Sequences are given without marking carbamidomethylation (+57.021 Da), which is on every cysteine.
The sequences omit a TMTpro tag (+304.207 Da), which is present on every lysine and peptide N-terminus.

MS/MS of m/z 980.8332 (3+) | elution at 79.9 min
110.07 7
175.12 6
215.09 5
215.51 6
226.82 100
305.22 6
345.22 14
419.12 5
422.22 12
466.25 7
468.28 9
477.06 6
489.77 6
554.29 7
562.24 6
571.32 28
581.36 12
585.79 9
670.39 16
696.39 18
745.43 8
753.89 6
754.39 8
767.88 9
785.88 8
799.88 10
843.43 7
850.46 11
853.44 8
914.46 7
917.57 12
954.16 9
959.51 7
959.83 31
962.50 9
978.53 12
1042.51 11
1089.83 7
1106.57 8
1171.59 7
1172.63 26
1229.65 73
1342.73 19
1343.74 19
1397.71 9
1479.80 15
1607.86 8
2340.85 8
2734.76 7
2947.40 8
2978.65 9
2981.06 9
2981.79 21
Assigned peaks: y1+ 175.12, y3+ 345.22, y5+ 571.32, y6+ 670.39, y8+ 962.50, y10+ 1172.63, y11+ 1229.65, y12+ 1342.73, y13+ 1479.80, y14+ 1607.86, b1+ 468.28, b2+ 581.36, b3+ 696.39, b4+ 843.43, b5+ 914.46, b6+ 1042.51, b10++ 799.88, y5-NH3+ 554.29, b5-CH4SO+ 850.46, b6-CH4SO+ 978.53, b7-CH4SO+ 1106.57, b9-CH4SO+ 1397.71, Imm-H 110.07, tag ion 305.22, y12+ 13C 1343.74
Ranking:
1. YLDM[Oxidation]AQQYQHLGPLYEVPEGLR (99%)
PTMs: oxidation on M4
Formula: C127[13C]7H203N31[15N]2O39S
Explained intensity: 52%
Backbone bonds with an ion: 16 of 21
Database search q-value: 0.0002
Precursor neutral mass: 2939.478 Da
Residues whose order the peaks leave open: Q7-Y8, P13-L14, Y15-E16, P18-E19, G20-L21

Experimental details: The proteins underwent trypsin digestion. For these measurements the instrument was Orbitrap Fusion Lumos.